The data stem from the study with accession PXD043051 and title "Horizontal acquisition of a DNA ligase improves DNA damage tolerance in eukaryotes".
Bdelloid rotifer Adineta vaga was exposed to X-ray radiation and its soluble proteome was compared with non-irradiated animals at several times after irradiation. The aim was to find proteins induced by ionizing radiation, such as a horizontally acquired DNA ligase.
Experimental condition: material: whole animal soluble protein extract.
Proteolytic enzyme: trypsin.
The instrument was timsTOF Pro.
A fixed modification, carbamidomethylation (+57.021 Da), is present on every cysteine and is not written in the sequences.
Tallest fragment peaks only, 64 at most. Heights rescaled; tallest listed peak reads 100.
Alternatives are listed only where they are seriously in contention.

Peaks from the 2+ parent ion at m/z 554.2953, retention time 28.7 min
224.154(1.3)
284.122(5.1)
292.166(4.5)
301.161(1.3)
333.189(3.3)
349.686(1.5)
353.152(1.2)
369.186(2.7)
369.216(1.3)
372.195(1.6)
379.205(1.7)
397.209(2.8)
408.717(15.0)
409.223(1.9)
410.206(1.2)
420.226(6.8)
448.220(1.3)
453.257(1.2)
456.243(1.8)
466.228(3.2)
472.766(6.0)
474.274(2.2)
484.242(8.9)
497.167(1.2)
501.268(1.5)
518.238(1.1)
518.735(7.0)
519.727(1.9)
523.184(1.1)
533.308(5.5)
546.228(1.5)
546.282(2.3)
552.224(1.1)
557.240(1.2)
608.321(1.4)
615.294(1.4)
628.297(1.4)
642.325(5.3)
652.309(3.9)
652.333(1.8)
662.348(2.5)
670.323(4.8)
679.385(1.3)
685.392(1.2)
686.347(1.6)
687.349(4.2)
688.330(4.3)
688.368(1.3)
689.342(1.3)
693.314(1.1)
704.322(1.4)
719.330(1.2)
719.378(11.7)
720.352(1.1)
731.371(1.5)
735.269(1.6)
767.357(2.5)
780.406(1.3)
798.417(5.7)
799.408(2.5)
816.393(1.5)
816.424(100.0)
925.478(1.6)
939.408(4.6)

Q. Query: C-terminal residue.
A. It is lysine (K).

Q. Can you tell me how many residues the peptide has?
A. The peptide has 9 residues.

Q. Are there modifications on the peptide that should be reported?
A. No reportable modification.

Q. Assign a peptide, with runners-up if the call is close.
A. YKPGELSWK
Reliability: 99%

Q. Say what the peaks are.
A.
mz,ion
816.424,y(7)
408.717,y(7)++
719.378,y(6)
484.242,int(PGELS)
420.226,y(3)
472.766,y(8)++
798.417,y(7)-H2O
533.308,y(4)
284.122,int(PGE)
670.323,int(PGELSW)
292.166,b(2)
333.189,y(2)
397.209,int(PGEL)
799.408,y(7)-NH3
662.348,y(5)
372.195,b(3)-NH3
688.368,b(6)

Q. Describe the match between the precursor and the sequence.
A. Theoretical m/z 554.2953; mass error 0.0 ppm.

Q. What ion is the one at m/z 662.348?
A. The peak at m/z 662.348 is the ion y(5), which here means the last 5 residues (ELSWK), charge 1+.

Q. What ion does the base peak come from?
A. The peak at m/z 816.424 is assigned to y(7), which represents the last 7 residues (PGELSWK), charge 1+.